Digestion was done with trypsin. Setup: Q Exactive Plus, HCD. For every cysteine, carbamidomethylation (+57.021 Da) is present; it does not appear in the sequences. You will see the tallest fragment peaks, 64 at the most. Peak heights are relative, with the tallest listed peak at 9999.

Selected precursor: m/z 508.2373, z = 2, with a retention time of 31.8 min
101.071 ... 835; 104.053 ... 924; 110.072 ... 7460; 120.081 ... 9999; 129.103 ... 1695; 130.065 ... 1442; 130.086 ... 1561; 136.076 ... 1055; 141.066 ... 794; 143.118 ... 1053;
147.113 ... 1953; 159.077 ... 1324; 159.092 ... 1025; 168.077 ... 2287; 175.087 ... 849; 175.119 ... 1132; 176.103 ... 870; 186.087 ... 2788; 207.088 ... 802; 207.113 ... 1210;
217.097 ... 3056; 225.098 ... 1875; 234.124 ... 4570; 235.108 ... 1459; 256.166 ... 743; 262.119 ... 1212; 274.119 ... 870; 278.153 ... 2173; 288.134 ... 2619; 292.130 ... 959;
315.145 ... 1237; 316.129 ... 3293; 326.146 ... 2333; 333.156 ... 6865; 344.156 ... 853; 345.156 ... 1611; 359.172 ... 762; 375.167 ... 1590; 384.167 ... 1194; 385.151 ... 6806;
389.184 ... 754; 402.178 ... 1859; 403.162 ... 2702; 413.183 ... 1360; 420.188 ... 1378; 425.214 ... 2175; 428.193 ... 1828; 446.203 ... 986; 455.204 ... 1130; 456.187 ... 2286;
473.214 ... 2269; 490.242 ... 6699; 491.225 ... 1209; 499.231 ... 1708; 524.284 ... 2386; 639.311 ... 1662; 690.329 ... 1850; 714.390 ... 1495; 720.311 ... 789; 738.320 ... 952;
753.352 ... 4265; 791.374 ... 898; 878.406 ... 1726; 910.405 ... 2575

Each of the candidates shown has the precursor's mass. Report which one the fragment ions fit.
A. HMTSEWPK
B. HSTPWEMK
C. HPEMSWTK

Best fit: B
Looking at matched b and y ions, we get 2 for A, 8 for B and 2 for C.

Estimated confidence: 99%
What each peak is: y1 147.113, y2 278.153, y5 690.329, y6 791.374, y7 878.406, b2 225.098, b3 326.146, b6 738.320, y1-H2O 129.103, y1-NH3 130.086, y3-H2O 389.184, y4-H2O++ 288.134, b2-H2O 207.088, b6-H2O 720.311, parent-H2O++ 499.231, int. PWE 413.183, imm. M 104.053, imm. H 110.072, imm. W 159.092